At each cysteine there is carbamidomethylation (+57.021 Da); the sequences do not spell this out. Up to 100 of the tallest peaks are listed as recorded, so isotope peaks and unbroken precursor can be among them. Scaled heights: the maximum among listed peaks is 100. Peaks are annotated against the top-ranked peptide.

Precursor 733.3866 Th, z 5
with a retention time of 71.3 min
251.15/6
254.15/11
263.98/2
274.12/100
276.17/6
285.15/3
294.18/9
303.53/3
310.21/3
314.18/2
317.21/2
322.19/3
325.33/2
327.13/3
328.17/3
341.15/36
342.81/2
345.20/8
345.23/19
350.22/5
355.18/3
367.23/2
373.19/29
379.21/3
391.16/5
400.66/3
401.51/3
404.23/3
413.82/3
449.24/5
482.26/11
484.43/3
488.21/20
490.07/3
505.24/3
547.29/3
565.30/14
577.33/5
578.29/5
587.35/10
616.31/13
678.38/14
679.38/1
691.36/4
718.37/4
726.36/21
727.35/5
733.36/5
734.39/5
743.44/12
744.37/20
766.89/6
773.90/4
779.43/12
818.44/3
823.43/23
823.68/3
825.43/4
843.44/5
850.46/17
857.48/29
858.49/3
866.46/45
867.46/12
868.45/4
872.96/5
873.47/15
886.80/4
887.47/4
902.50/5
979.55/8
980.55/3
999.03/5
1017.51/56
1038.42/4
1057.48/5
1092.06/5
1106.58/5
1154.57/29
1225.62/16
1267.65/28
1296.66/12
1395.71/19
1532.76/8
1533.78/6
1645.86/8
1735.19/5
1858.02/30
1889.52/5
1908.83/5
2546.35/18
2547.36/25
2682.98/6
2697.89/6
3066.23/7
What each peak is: y3 +GIR at 345.23; y5 +LE at 587.35; y5++ at 294.18; y7 +GV at 743.44; y8 +N at 857.48; y9 +C at 1017.51; y10 +H at 1154.57; y11 +L at 1267.65; y12 +Q at 1395.71; y13 +H at 1532.76; y13++ at 766.89; y14 +L at 1645.86; y14++ at 823.43; y15++ +V at 872.96; y16 +L at 1858.02; b2 +CI at 274.12; b3 +V at 373.19; b3-H2O at 355.18; a3 at 345.20; HL internal at 251.15; PGV internal at 254.15; FK internal at 276.17; IVP internal at 310.21; AHL internal at 322.19; PNE internal at 341.15; HLV internal at 350.22; PGVI internal at 367.23; LHQ internal at 379.21; NEF internal at 391.16; FKQ internal at 404.23; PGVID internal at 482.26; PNEF internal at 488.21; PNEFK internal at 616.31; PNEFKQ internal at 744.37; y8 iso1 at 858.49; y13 iso1 at 1533.78
Peptide call: CIVPNEFKQPGVIDAHLVLHQLHCNGVLEGIR
Confidence in the match: 90%
Not ruled out: none close
Modified residues: only the fixed ones | Precursor error: -0.2 ppm | Cleavages seen: 14 of 31 | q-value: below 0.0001

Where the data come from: Species: Schistosoma mansoni. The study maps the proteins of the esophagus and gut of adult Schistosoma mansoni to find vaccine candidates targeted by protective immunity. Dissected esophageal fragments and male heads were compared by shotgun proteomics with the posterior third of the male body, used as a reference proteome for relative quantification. Sample details: material: esophageal fragment; time: adult, 45 days after mouse infection. Proteolysis: trypsin.